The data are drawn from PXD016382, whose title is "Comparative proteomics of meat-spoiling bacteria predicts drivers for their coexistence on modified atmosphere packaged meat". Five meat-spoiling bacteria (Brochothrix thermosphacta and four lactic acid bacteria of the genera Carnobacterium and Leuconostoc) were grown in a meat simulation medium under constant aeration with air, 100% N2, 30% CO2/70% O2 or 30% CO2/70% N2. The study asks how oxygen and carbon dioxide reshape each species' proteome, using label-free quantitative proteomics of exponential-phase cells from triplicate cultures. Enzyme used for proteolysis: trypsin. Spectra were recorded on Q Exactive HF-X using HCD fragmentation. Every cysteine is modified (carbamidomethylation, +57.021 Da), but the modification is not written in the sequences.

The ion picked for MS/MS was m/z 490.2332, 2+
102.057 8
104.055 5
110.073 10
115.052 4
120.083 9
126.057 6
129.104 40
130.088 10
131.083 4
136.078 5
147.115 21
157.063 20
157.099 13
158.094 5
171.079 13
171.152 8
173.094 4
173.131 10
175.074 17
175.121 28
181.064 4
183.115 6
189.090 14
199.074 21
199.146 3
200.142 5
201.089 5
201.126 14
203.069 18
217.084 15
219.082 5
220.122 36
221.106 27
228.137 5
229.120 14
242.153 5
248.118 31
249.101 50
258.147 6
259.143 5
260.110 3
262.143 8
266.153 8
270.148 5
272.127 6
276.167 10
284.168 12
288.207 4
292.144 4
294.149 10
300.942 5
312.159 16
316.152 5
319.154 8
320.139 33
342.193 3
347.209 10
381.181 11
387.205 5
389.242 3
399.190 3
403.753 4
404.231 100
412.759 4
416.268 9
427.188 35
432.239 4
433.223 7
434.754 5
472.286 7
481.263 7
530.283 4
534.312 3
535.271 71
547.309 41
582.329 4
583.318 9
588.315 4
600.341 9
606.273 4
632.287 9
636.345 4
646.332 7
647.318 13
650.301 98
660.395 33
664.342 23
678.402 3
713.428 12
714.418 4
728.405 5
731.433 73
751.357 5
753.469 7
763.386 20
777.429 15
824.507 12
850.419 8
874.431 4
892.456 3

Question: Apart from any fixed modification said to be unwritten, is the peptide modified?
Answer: The answer is no.

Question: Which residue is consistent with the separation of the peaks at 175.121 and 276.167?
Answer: The step is 101.046; threonine (T) has residue mass 101.048 and matches it.

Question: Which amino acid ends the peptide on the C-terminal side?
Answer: Arginine, i.e. R.

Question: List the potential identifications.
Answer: ESIDMGATR (0.90)

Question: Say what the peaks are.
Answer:
175.121  y1
276.167  y2
347.209  y3
404.231  y4
535.271  y5
650.301  y6
763.386  y7
850.419  y8
217.084  b2
158.094  y1-NH3
259.143  y2-NH3
387.205  y4-NH3
632.287  y6-H2O
199.074  b2-H2O
312.159  b3-H2O
427.188  b4-H2O
102.057  a1
189.090  a2
260.110  internal MGA
316.152  internal SID
104.055  Imm-M

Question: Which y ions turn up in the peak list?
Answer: y1, y2, y3, y4, y5, y6, y7 and y8.

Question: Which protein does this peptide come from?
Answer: Adenosine deaminase (add, A0AAW9JYD5, Carnobacterium maltaromaticum), residues 212 to 220.